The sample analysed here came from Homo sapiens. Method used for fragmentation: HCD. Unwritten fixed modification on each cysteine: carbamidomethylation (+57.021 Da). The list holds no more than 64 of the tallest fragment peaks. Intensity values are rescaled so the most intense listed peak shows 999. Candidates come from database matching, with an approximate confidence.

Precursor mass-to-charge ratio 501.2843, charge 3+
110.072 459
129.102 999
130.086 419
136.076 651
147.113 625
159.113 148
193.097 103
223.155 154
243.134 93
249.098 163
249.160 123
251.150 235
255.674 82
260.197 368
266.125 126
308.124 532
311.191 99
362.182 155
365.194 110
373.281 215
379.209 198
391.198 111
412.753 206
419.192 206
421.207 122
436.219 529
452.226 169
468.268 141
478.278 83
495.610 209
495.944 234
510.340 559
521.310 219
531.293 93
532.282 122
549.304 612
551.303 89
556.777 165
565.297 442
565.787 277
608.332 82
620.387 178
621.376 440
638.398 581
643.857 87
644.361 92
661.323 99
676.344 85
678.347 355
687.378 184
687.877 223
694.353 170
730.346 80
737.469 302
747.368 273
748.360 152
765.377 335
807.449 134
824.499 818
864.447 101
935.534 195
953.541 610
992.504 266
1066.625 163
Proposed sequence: KSGYIESVQHILK 99%
PTMs: none; Calculated mass: 1500.8300 Da; Precursor mass error: +0.7 ppm; From protein: Mitochondrial genome maintenance exonuclease 1 (MGME1, Q9BQP7); Taxon: Homo sapiens; Order taken from the database: G3-Y4
Annotation: 129.10 is y1-H2O; 824.50 is y7; 136.08 is imm. Y; 147.11 is y1; 549.30 is b5; 953.54 is y8; 638.40 is y5; 510.34 is y4; 308.12 is int. SGY; 436.22 is b4; 110.07 is imm. H; 621.38 is y5-NH3; 130.09 is y1-NH3; 260.20 is y2; 678.35 is b6; 765.38 is b7; 737.47 is y6; 747.37 is b7-H2O; 992.50 is b9; 251.15 is int. HI; 495.94 is prec-NH3³⁺ iso1; 687.88 is y12²⁺ iso1; 521.31 is a5; 373.28 is y3; 495.61 is prec-NH3³⁺; 419.19 is b4-NH3; 412.75 is y7²⁺; 379.21 is int. QHI; 935.53 is y8-H2O; 687.38 is y12²⁺; 452.23 is int. SVQH; 556.78 is b10-NH3²⁺; 1066.63 is y9; 223.16 is int. HI-CO; 468.27 is y8-H2O²⁺; 266.13 is int. QH; 421.21 is int. SGYI; 532.28 is b5-NH3; 365.19 is int. VQH; 864.45 is b8; 661.32 is b6-NH3; 311.19 is y5-NH3²⁺; 531.29 is b5-H2O; 243.13 is int. IE; 644.36 is y11²⁺ iso1; 643.86 is y11²⁺; 478.28 is int. VQHI; 255.67 is y4²⁺